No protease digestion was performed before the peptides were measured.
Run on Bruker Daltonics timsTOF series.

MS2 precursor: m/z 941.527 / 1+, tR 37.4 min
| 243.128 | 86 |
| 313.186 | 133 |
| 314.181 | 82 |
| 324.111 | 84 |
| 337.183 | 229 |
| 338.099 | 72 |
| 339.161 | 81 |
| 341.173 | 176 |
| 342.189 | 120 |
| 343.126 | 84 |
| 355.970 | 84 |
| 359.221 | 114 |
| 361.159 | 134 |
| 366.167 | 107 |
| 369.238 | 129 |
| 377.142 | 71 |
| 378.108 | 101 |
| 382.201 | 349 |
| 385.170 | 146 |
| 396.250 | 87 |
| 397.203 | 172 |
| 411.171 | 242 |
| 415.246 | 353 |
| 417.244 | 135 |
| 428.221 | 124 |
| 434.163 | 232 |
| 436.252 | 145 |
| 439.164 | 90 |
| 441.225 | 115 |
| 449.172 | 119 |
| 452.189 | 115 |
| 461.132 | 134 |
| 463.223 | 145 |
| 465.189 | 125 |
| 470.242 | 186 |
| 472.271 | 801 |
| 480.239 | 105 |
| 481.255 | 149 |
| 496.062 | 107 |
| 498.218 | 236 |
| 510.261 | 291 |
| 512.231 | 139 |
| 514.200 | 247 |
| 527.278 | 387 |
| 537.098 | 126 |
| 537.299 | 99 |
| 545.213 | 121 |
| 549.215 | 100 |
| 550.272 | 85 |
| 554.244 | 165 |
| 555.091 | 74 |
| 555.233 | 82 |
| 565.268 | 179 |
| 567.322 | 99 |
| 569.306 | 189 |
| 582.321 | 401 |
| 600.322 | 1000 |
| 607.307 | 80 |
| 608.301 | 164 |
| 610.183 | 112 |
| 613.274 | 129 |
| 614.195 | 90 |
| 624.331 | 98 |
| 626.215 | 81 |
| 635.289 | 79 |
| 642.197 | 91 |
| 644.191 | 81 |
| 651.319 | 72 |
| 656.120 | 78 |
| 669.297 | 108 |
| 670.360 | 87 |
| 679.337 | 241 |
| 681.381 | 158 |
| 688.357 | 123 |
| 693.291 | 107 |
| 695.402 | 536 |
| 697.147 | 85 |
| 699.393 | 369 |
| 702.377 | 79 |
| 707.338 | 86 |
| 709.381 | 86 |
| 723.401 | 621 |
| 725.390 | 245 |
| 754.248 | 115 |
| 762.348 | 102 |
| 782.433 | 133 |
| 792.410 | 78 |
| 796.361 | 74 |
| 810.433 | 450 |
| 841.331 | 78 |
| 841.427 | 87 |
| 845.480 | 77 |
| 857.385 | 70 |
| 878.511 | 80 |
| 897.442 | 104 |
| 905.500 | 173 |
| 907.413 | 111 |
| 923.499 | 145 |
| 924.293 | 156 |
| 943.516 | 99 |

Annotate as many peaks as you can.
415.246  y4
472.271  y5
600.322  y6
699.393  y7
243.128  b2
342.189  b3
470.242  b4
527.278  b5
624.331  b6
723.401  b7
810.433  b8
582.321  y6-H2O
681.381  y7-H2O
510.261  b5-NH3
607.307  b6-NH3
792.410  b8-H2O
695.402  a7
782.433  a8
923.499  precursor-H2O
341.173  internal GPVS
382.201  internal VQGP

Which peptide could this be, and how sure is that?
LEVQGPVSL
Match confidence: secure

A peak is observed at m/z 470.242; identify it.
m/z 470.242 is due to b4, that is, the first 4 residues (LEVQ), charge 1+.

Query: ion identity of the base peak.
The peak at m/z 600.322 is y6: the last 6 residues (QGPVSL), charge 1+.

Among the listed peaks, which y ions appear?
y4, y5, y6 and y7.